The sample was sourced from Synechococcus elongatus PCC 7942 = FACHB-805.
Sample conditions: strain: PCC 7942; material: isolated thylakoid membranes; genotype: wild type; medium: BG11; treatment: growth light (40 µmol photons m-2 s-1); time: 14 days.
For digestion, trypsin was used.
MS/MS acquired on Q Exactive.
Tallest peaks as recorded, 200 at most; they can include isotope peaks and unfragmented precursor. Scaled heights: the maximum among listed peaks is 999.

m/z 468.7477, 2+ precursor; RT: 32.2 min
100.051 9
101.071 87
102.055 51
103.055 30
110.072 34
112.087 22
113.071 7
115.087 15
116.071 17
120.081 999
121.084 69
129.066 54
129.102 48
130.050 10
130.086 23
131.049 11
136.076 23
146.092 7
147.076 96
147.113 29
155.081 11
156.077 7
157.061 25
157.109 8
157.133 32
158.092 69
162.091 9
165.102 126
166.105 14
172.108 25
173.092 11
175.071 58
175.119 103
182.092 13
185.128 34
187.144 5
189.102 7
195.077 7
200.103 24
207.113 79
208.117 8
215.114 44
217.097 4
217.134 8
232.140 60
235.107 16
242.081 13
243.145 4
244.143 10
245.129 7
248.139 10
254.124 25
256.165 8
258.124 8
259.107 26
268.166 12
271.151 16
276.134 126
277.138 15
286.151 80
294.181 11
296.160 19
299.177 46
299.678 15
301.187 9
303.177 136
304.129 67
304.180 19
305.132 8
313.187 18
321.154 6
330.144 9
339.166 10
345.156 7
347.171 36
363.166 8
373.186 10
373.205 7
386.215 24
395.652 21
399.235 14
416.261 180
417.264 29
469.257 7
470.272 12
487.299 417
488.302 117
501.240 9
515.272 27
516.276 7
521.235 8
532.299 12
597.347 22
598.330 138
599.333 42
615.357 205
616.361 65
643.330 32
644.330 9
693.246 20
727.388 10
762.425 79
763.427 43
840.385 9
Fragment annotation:
mz,ion
175.119,y(1)
232.140,y(2)
303.177,y(3)
416.261,y(4)
487.299,y(5)
615.357,y(6)
762.425,y(7)
175.071,b(2)
521.235,b(5)
157.109,y(1)-H2O
158.092,y(1)-NH3
215.114,y(2)-NH3
286.151,y(3)-NH3
399.235,y(4)-NH3
598.330,y(6)-NH3
373.205,y(7)-NH3++
157.061,b(2)-H2O
304.129,b(3)-H2O
147.076,a(2)
129.066,AG internal
157.133,AI-CO internal
172.108,QA-CO internal
185.128,AI internal
200.103,QA internal
207.113,SF-CO internal
217.097,SF-H2O internal
235.107,SF internal
248.139,FQ-CO internal
256.165,AIA internal
276.134,FQ internal
313.187,QAI internal
345.156,SFQ-H2O internal
347.171,FQA internal
363.166,SFQ internal
101.071,immonium Q
112.087,immonium R-NH3
120.081,immonium F
121.084,immonium F isotope
208.117,SF-CO internal isotope
277.138,FQ internal isotope
304.180,y(3) isotope
305.132,b(3)-H2O isotope
417.264,y(4) isotope
488.302,y(5) isotope
599.333,y(6)-NH3 isotope
616.361,y(6) isotope
763.427,y(7) isotope
Best hit: SSFQAIAGR
Match probability: 0.99
Precursor error: -1.7 ppm
Intensity explained: 79%
Backbone bonds with an ion: 7 of 8
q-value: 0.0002
From protein: Protein Thf1 (thf1, Q31MY4)
Location: 129-137
Species: Synechococcus elongatus